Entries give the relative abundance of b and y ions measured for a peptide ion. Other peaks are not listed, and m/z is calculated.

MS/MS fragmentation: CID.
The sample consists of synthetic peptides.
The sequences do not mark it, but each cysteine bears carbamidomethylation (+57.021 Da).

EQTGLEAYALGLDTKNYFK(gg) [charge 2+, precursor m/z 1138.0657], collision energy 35
408.224 (I=0.18) y_2
529.262 (I=0.02) b_5
571.287 (I=0.12) y_3
600.306 (I=0.03) y_9++
656.848 (I=0.07) y_10++
658.304 (I=0.03) b_6
685.330 (I=0.13) y_4
692.367 (I=0.02) y_11++
729.341 (I=0.04) b_7
773.899 (I=0.06) y_12++
795.904 (I=0.04) b_15++
809.417 (I=0.02) y_13++
813.425 (I=0.17) y_5
873.938 (I=0.22) y_14++
892.405 (I=0.07) b_8
914.473 (I=0.48) y_6
930.481 (I=0.06) y_15++
934.457 (I=0.24) b_17++
958.991 (I=0.06) y_16++
963.442 (I=0.15) b_9
1007.991 (I=0.05) b_18++
1009.515 (I=0.18) y_17++
1029.500 (I=0.48) y_7
1073.544 (I=0.35) y_18++
1076.526 (I=0.21) b_10
1142.584 (I=0.03) y_8
1199.605 (I=1.00) y_9
1246.631 (I=0.08) b_12
1312.690 (I=0.45) y_10
1361.658 (I=0.07) b_13
1383.727 (I=0.56) y_11
1462.706 (I=0.06) b_14
1546.790 (I=0.30) y_12
1590.801 (I=0.04) b_15
1617.827 (I=0.24) y_13
1704.844 (I=0.03) b_16
1746.870 (I=0.13) y_14
1859.954 (I=0.01) y_15
1867.907 (I=0.19) b_17
1916.975 (I=0.02) y_16

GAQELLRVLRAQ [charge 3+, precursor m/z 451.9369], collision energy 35
129.066 (I=0.01) b_2
147.076 (I=0.02) y_1
257.124 (I=0.05) b_3
371.738 (I=0.24) y_6++
374.215 (I=0.12) y_3
384.722 (I=0.32) b_7++
386.167 (I=0.07) b_4
428.280 (I=0.38) y_7++
434.256 (I=0.26) b_8++
484.822 (I=0.27) y_8++
487.299 (I=0.15) y_4
490.798 (I=0.06) b_9++
499.251 (I=0.07) b_5
549.343 (I=1.00) y_9++
568.849 (I=0.24) b_10++
586.367 (I=0.19) y_5
604.367 (I=0.32) b_11++
612.335 (I=0.06) b_6
613.372 (I=0.99) y_10++
768.436 (I=0.02) b_7

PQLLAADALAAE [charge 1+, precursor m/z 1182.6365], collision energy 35
339.203 (I=0.02) b_3
452.287 (I=0.08) b_4
523.324 (I=0.11) b_5
594.361 (I=0.18) b_6
660.320 (I=0.02) y_7
709.388 (I=0.36) b_7
731.357 (I=0.01) y_8
780.425 (I=0.26) b_8
844.441 (I=0.03) y_9
893.509 (I=0.64) b_9
957.525 (I=0.03) y_10
964.546 (I=1.00) b_10
1035.583 (I=0.92) b_11
1085.584 (I=0.02) y_11

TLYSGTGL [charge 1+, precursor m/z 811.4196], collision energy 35
290.171 (I=0.03) y_3
347.193 (I=0.04) y_4
378.202 (I=0.05) b_3
434.225 (I=0.42) y_5
465.234 (I=0.15) b_4
522.256 (I=0.12) b_5
597.288 (I=1.00) y_6
623.304 (I=0.45) b_6
680.325 (I=0.16) b_7